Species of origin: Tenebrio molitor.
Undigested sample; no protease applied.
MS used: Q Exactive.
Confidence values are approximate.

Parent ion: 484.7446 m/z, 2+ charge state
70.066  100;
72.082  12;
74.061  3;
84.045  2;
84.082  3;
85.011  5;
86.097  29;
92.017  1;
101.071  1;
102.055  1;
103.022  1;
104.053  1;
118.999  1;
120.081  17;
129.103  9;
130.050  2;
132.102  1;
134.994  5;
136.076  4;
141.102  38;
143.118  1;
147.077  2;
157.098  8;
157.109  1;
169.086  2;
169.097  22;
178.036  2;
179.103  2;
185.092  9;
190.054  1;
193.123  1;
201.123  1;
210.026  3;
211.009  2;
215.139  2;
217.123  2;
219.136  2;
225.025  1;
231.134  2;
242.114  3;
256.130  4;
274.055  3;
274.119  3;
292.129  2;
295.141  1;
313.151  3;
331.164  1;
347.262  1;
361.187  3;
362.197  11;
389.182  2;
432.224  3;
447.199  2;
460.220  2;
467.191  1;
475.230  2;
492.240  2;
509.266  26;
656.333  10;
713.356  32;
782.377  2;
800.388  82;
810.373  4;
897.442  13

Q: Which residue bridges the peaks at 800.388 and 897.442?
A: The gap is 97.054, which matches proline (P), residue mass 97.053.

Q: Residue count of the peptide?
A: Its length is 9 residues.

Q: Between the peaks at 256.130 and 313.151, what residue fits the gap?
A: The gap comes to 57.021. The residue that fits is glycine (G), residue mass 57.021.

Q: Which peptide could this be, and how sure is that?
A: APSGFFGMR-[-0.9840]
Confidence: 99%

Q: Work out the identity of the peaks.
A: imm. P 70.066, imm. M 104.053, imm. F 120.081, a2+ 141.102, int PS-CO 157.098, y1-NH3+ 157.109, b2+ 169.097, int PS 185.092, int PSG 242.114, b3+ 256.130, int SGF-H2O 274.119, int SGF 292.129, b4-H2O+ 295.141, b4+ 313.151, y3+ 362.197, int PSGF 389.182, a5+ 432.224, b5+ 460.220, y4-NH3+ 492.240, y4+ 509.266, y5+ 656.333, y6+ 713.356, y7-H2O+ 782.377, y7+ 800.388, y8+ 897.442